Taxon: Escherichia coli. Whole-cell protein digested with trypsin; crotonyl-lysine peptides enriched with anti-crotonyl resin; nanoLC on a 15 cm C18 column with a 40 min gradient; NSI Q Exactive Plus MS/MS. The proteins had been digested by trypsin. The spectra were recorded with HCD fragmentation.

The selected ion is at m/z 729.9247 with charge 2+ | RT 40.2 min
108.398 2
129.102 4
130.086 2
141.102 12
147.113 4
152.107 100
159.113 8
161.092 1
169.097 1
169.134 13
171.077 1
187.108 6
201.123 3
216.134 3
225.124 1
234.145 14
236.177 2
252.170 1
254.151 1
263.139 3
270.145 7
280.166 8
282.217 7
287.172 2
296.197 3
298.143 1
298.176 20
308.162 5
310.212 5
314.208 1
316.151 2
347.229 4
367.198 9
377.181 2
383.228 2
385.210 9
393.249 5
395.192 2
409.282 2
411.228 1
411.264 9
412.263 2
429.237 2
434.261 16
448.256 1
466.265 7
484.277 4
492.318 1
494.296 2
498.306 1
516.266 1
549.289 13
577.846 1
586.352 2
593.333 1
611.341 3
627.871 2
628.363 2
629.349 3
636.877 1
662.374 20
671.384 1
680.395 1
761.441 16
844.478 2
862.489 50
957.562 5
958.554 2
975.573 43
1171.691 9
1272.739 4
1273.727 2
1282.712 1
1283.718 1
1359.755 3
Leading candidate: VSTK(cr)LTVLDSLSK 99%
Elemental formula: C65H115N15O22
Theoretical neutral mass: 1457.8341 Da
Matched intensity: 63%
Cleavages seen: 12 of 12
Source protein: Phosphoglycerate kinase (pgk, Q8XD03)
Organism: Escherichia coli
Observed mass: 1457.835 Da
Order taken from the database: none
Peaks accounted for: y1 at 147.113, y2 at 234.145, y3 at 347.229, y4 at 434.261, y5 at 549.289, y6 at 662.374, y7 at 761.441, y8 at 862.489, y9 at 975.573, y10 at 1171.691, y10 2+ at 586.352, y11 at 1272.739, y11 2+ at 636.877, y12 2+ at 680.395, b2 at 187.108, b4 at 484.277, y1-H2O at 129.102, y1-NH3 at 130.086, y2-H2O at 216.134, y8-H2O at 844.478, y9-H2O at 957.562, y9-NH3 at 958.554, y11-H2O 2+ at 627.871, y11-NH3 2+ at 628.363, y12-H2O 2+ at 671.384, b2-H2O at 169.097, b3-H2O at 270.145, b4-H2O at 466.265, a2 at 159.113, int(TV) at 201.123, int(TK(cr)-H2O) at 280.166, int(K(cr)L-CO) at 282.217, int(LTV-H2O) at 296.197, int(LDS-H2O) at 298.143, int(TK(cr)) at 298.176, int(K(cr)L) at 310.212, int(LTV) at 314.208, int(LDS) at 316.151, int(STK(cr)-H2O) at 367.198, int(STK(cr)) at 385.210, int(TVLD) at 429.237